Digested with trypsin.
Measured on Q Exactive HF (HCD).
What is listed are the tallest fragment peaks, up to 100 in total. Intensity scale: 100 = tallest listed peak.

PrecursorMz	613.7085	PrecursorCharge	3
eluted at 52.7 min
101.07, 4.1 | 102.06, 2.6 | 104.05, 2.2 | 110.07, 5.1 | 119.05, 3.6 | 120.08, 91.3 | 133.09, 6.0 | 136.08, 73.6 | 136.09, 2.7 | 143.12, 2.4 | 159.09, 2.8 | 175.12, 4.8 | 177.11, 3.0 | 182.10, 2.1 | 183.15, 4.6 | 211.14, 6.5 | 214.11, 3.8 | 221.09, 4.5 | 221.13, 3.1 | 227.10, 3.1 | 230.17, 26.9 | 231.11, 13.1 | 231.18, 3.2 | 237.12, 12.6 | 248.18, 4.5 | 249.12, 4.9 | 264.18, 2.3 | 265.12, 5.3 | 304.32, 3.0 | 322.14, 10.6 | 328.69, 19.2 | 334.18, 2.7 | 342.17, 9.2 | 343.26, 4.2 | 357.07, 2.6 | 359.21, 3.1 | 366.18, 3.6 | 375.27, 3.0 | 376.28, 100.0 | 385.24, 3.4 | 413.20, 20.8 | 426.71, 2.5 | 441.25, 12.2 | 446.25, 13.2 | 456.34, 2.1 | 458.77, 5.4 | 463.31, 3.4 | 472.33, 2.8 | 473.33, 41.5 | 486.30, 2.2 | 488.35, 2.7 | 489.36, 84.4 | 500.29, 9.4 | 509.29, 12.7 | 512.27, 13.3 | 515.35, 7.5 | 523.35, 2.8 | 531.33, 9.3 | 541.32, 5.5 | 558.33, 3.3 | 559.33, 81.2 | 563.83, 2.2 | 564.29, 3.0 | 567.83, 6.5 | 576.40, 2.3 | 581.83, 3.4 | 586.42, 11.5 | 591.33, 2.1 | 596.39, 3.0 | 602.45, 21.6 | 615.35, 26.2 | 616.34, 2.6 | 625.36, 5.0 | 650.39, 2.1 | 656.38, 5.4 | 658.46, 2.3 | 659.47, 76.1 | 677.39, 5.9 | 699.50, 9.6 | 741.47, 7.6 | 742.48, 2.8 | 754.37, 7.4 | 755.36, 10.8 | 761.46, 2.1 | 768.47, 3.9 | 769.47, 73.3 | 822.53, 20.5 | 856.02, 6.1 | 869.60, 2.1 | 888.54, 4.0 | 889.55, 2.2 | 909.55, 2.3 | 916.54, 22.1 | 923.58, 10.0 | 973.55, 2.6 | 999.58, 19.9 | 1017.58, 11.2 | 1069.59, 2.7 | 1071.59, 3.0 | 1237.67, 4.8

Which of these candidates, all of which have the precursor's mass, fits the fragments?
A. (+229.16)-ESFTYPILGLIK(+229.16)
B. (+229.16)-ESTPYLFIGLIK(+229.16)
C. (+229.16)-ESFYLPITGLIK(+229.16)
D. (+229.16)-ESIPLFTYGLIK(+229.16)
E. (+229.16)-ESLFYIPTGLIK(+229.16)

Which one? D, (+229.16)-ESIPLFTYGLIK(+229.16). Matches among the b and y ions: 7 for A, 7 for B, 7 for C, 14 for D and 8 for E.

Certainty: 99%
Fragment matches: 376.28 -> y1 | 489.36 -> y2 | 602.45 -> y3 | 659.47 -> y4 | 822.53 -> y5 | 923.58 -> y6 | 359.21 -> b1 | 446.25 -> b2 | 559.33 -> b3 | 656.38 -> b4 | 769.47 -> b5 | 916.54 -> b6 | 1017.58 -> b7 | 1237.67 -> b9 | 541.32 -> b3-18 | 531.33 -> a3 | 741.47 -> a5 | 888.54 -> a6 | 183.15 -> int. IP-28 | 211.14 -> int. IP | 221.09 -> int. YG | 221.13 -> int. FT-28 | 231.11 -> int. FT-18 | 237.12 -> int. TY-28 | 249.12 -> int. FT | 265.12 -> int. TY | 322.14 -> int. TYG | 334.18 -> int. YGL | 102.06 -> Imm-E | 120.08 -> Imm-F | 136.08 -> Imm-Y | 230.17 -> tag ion